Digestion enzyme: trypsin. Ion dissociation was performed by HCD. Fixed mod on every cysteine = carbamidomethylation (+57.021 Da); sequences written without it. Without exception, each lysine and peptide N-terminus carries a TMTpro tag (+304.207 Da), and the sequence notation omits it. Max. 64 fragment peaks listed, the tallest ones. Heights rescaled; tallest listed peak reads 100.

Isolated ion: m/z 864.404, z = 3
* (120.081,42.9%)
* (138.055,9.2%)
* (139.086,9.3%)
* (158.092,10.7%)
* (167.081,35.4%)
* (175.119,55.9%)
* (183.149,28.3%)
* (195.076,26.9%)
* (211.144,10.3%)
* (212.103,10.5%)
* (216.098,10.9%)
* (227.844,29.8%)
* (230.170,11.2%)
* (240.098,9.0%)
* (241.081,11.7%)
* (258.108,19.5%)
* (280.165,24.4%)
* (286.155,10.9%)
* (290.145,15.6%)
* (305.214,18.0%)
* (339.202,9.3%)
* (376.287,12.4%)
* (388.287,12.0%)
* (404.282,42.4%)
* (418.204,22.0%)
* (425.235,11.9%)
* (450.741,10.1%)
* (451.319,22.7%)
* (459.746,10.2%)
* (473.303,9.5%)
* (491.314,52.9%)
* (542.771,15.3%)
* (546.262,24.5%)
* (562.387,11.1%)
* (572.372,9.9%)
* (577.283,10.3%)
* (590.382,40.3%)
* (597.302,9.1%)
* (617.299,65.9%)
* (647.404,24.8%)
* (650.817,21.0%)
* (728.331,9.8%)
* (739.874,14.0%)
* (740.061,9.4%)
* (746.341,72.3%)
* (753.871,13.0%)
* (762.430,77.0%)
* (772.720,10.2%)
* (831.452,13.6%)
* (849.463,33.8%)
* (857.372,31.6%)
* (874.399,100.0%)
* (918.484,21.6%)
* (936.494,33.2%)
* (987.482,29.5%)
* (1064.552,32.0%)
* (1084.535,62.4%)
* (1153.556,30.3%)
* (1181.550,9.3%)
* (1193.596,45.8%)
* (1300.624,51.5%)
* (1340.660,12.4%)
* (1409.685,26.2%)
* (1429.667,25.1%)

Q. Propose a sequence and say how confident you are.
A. VSVGDSSQEFS(ph)PIQEAQQDR
Match confidence: near certain, 99%

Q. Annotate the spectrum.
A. 175.119 is y1 | 290.145 is y2 | 418.204 is y3 | 546.262 is y4 | 617.299 is y5 | 746.341 is y6 | 874.399 is y7 | 987.482 is y8 | 1084.535 is y9 | 542.771 is y9++ | 404.282 is b1 | 491.314 is b2 | 590.382 is b3 | 647.404 is b4 | 762.430 is b5 | 849.463 is b6 | 936.494 is b7 | 1064.552 is b8 | 1193.596 is b9 | 1340.660 is b10 | 158.092 is y1-NH3 | 728.331 is y6-H2O | 857.372 is y7-NH3 | 1153.556 is y10-H3PO4 | 577.283 is y10-H3PO4++ | 1300.624 is y11-H3PO4 | 650.817 is y11-H3PO4++ | 1429.667 is y12-H3PO4 | 473.303 is b2-H2O | 572.372 is b3-H2O | 831.452 is b6-H2O | 918.484 is b7-H2O | 1409.685 is b11-H3PO4 | 376.287 is a1 | 562.387 is a3 | 183.149 is int. PI-CO | 211.144 is int. PI | 216.098 is int. SQ | 240.098 is int. QE-H2O | 258.108 is int. QE | 339.202 is int. PIQ | 120.081 is Imm-F | 305.214 is whole tag

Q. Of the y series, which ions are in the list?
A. y1, y2, y3, y4, y5, y6, y7, y8 and y9.

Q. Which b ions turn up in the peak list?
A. b1, b2, b3, b4, b5, b6, b7, b8, b9 and b10.